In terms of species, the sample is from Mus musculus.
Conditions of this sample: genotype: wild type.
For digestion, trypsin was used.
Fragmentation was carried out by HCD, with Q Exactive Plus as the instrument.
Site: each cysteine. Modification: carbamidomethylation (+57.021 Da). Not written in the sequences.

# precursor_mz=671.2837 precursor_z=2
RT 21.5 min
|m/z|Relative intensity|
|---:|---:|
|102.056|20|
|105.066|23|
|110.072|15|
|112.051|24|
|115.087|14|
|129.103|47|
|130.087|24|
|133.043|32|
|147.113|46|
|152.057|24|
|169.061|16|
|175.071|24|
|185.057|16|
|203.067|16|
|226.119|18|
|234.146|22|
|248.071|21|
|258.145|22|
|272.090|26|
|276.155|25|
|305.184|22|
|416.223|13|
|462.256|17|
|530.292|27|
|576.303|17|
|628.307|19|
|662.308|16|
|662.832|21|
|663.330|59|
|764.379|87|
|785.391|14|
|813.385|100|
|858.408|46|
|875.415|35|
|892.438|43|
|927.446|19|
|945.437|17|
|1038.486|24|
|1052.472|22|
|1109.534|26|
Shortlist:
- DSSCQTSNSVEK	0.99
PTMs: only the fixed ones; Molecular formula: C50H84N16O25S; Error: +1.1 ppm; Bond coverage: 9 of 11; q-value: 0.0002; Species: Mus musculus; Order taken from the database: D1-S2, S9-V10
What each peak is: imm E = 102.056, y1-18 = 129.103, y1-17 = 130.087, imm C(cam) = 133.043, y1 = 147.113, a2 = 175.071, b2-18 = 185.057, b2 = 203.067, internal SC = 248.071, y2-18 = 258.145, b3-18 = 272.090, y2 = 276.155, y4 = 462.256, y5 = 576.303, y6 = 663.330, y7 = 764.379, y8-17 = 875.415, y8 = 892.438, y9 = 1052.472